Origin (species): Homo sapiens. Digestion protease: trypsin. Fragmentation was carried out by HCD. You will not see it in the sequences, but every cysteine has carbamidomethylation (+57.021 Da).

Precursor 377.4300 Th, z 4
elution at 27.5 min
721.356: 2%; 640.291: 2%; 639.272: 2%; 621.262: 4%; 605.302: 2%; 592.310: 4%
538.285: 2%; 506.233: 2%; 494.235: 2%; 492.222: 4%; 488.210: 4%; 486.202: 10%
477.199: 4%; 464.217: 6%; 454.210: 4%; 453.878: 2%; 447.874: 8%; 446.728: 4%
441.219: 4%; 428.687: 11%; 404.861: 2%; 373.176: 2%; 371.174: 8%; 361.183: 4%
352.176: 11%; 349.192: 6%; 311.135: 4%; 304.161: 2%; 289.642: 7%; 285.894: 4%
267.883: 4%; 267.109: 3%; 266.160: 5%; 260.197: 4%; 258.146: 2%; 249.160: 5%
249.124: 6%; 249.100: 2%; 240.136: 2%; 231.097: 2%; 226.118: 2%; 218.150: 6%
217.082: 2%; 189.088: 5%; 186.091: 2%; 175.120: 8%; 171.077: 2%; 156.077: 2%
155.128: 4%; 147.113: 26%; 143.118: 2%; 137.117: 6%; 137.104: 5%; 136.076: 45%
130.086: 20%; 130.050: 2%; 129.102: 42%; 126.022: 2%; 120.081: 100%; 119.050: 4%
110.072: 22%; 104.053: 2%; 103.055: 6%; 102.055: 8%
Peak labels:
y1+	147.113
y2+	218.150
y3+	349.192
y4+	464.217
y5+	592.310
y6+	721.356
y6++	361.183
b11+++	453.878
y1-H2O+	129.102
y1-NH3+	130.086
y6-H2O++	352.176
a2+	249.124
internal EK-H2O	240.136
internal EH-H2O	249.100
internal EK	258.146
internal HK	266.160
internal EH	267.109
imm E	102.055
imm M	104.053
imm H	110.072
imm F	120.081
b11+++ isotope	454.210
ID: FEEHKNEKDMAK picked at isotope +1
ID confidence: 0.55
Other candidates: FEEHKN[Deamidated]EKDMAK (0.35)
Deamidation and a 13C precursor both add about 1 Da.
Protein: NADH dehydrogenase [ubiquinone] 1 beta subcomplex subunit 9 (NDUFB9, Q9Y6M9) | Protein's organism: Homo sapiens | Precursor neutral mass: 1505.691 Da (M+1 peak)